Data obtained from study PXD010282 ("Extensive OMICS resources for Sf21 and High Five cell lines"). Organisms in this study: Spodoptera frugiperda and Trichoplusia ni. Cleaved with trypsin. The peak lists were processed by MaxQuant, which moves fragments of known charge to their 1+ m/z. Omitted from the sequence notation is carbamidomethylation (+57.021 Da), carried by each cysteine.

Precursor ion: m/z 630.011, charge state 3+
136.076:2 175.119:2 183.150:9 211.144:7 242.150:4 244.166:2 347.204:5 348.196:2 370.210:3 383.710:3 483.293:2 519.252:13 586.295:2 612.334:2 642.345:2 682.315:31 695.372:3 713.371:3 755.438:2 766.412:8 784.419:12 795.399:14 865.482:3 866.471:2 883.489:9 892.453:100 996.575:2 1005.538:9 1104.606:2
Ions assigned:
y1: 175.119
y3: 347.204
y5: 519.252
y6: 682.315
y7: 795.399
y8: 892.453
y9: 1005.538
y10: 1104.606
b2: 242.150
b3: 370.210
b4: 483.293
b5: 612.334
b7: 784.419
b8: 883.489
b9: 996.575
b6-H2O: 695.372
b7-H2O: 766.412
b8-H2O: 865.482
internal LP-CO: 183.150
internal LP: 211.144
imm. Y: 136.076
ID: LQQLETAVLPLYGDTAR
Conf.: 99%
Modified residues: none; Calculated mass: 1887.0102 Da; Measured neutral mass: 1887.011 Da; Residues the ladder does not order: L1-Q2, T6-A7, G13-D14, T15-A16